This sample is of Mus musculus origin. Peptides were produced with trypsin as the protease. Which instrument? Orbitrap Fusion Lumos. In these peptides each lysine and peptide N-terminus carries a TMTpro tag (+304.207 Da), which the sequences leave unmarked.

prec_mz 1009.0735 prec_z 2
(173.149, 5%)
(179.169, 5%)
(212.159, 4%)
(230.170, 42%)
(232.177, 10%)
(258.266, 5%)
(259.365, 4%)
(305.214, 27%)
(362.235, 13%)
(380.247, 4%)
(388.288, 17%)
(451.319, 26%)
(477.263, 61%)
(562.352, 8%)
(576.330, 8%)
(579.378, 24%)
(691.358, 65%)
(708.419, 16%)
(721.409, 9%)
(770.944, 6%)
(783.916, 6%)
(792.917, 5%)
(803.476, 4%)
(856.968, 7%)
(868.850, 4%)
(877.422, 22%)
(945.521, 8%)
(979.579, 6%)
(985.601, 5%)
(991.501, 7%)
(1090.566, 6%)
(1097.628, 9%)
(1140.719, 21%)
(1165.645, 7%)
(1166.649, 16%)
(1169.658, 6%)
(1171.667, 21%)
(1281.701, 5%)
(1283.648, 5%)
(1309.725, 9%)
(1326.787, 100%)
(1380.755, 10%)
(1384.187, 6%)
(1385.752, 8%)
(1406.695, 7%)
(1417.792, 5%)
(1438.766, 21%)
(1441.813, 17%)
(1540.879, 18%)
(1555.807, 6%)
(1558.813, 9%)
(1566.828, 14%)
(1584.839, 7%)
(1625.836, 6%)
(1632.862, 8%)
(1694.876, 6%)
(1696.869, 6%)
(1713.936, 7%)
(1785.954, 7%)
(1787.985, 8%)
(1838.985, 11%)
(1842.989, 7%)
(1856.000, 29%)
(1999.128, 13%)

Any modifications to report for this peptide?
Yes, it is modified: deamidation on N4.

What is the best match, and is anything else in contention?
GDVN(+0.98)GEKEQK [99%]

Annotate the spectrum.
| m/z | ion |
|---|---|
| 451.319 | y1 |
| 579.378 | y2 |
| 708.419 | y3 |
| 1140.719 | y4 |
| 1326.787 | y6 |
| 1441.813 | y7 |
| 721.409 | y7++ |
| 1540.879 | y8 |
| 770.944 | y8++ |
| 362.235 | b1 |
| 477.263 | b2 |
| 576.330 | b3 |
| 691.358 | b4 |
| 877.422 | b6 |
| 1309.725 | b7 |
| 1438.766 | b8 |
| 1566.828 | b9 |
| 783.916 | b9++ |
| 562.352 | y2-NH3 |
| 305.214 | intact tag |

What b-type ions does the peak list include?
b1, b2, b3, b4, b6, b7, b8 and b9.

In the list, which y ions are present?
y1, y2, y3, y4, y6, y7 and y8.

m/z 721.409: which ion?
m/z: 721.409 | Ion: y7++ | Description: the last 7 residues (NGEKEQK), charge 2+

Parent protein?
Glutathione peroxidase 3 (Gpx3, P46412), residues 138 to 147.